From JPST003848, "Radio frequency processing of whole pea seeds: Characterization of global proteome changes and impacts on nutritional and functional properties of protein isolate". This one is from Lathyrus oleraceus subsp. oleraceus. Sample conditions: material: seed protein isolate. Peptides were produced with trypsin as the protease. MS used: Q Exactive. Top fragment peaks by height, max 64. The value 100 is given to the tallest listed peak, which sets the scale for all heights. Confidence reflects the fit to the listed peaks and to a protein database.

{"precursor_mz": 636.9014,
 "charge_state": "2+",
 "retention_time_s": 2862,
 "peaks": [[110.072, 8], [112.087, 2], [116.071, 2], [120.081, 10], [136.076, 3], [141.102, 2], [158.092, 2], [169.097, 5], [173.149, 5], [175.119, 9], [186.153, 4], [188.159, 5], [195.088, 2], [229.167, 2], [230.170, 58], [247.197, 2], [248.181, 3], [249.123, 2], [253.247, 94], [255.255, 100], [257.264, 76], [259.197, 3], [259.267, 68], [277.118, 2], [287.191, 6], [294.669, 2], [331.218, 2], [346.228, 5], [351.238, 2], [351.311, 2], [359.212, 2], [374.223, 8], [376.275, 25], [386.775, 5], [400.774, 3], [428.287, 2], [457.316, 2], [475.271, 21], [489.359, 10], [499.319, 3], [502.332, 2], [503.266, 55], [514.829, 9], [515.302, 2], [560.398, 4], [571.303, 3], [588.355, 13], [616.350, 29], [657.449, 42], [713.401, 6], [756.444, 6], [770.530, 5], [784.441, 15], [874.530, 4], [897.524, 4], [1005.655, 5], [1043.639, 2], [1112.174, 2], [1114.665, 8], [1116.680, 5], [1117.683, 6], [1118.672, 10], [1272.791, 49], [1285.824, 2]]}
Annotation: 376.275 y1 +K(tmt); 489.359 y2 +L; 560.398 y3 +A; 657.449 y4 +P; 770.530 y5 +L; 287.191 b1 +(tmt)-G; 374.223 b2 +S; 503.266 b3 +E; 616.350 b4 +L; 713.401 b5 +P; 784.441 b6 +A; 897.524 b7 +L; 259.197 a1; 346.228 a2; 475.271 a3; 588.355 a4; 756.444 a6; 1272.791 prec; 230.170 intact tag
Rank 1: (tmt)-GSELPALK(tmt)
Probability: 0.99
Explained intensity: 42%
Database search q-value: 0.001
Neutral mass: 1271.788 Da